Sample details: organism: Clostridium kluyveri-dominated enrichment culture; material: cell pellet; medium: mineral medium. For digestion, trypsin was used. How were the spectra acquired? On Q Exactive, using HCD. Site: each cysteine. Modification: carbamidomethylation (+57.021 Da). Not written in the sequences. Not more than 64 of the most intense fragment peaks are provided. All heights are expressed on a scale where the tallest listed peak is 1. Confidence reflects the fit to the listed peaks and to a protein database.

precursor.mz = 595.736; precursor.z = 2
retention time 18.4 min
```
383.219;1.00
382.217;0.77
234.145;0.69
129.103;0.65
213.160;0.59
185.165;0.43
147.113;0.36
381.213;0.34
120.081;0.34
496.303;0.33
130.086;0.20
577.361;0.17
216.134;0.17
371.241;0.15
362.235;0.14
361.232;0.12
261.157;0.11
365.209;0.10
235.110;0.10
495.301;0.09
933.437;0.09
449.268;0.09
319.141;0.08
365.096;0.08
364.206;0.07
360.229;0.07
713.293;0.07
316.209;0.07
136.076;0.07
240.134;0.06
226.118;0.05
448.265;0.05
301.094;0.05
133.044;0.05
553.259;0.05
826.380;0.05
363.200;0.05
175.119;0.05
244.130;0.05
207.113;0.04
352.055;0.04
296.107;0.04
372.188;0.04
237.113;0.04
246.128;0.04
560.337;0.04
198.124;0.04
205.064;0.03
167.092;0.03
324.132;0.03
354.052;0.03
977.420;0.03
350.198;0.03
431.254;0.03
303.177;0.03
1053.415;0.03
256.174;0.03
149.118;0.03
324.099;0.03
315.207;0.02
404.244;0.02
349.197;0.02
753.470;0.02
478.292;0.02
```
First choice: M[Oxidation]GCICYENK (confidence 0.90)
Mods: oxidation on M1
Chemical formula: C47H75N13O17S3
Calculated monoisotopic mass: 1189.4566 Da
Share of listed intensity explained: 21%
Measured neutral mass: 1189.457 Da
Annotated peaks:
- 147.113: y1
- 261.157: y2
- 553.259: y4
- 713.293: y5
- 826.380: y6
- 205.064: b2
- 365.096: b3
- 129.103: y1-18
- 130.086: y1-17
- 244.130: y2-17
- 372.188: y3-18
- 301.094: b3-64
- 133.044: immonium C(cam)
- 136.076: immonium Y